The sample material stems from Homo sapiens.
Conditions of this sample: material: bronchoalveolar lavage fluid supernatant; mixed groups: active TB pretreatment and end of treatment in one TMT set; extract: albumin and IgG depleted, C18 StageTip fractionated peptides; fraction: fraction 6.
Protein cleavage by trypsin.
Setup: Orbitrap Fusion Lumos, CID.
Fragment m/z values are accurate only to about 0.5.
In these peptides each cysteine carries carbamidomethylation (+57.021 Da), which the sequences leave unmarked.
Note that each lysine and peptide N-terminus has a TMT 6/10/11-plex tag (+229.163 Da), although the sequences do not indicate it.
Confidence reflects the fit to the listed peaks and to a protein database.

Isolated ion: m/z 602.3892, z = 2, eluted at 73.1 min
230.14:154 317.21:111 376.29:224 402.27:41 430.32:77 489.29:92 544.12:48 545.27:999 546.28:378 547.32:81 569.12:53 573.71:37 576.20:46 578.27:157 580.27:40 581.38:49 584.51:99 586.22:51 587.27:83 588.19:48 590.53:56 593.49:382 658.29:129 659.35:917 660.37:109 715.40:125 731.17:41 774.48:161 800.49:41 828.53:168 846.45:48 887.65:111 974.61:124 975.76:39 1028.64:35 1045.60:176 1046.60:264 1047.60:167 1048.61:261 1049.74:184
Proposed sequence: SLDLGLK (prob. 99%)
PTMs: only the fixed ones | Error: -0.1 ppm | Cleavages seen: 6 of 6 | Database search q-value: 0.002 | Protein: Sex hormone-binding globulin (SHBG, P04278) | Location: 251-257 | Species: Homo sapiens | Neutral mass: 1202.764 Da | Specificity: one end was not made by the enzyme | Order not shown by the fragments: none
Ions assigned: 317.21 = b1, 376.29 = y1, 402.27 = a2, 430.32 = b2, 489.29 = y2, 545.27 = b3, 593.49 = precursor-H2O++, 658.29 = b4, 659.35 = y4, 660.37 = y4 isotope, 715.40 = b5, 774.48 = y5, 800.49 = a6, 828.53 = b6, 887.65 = y6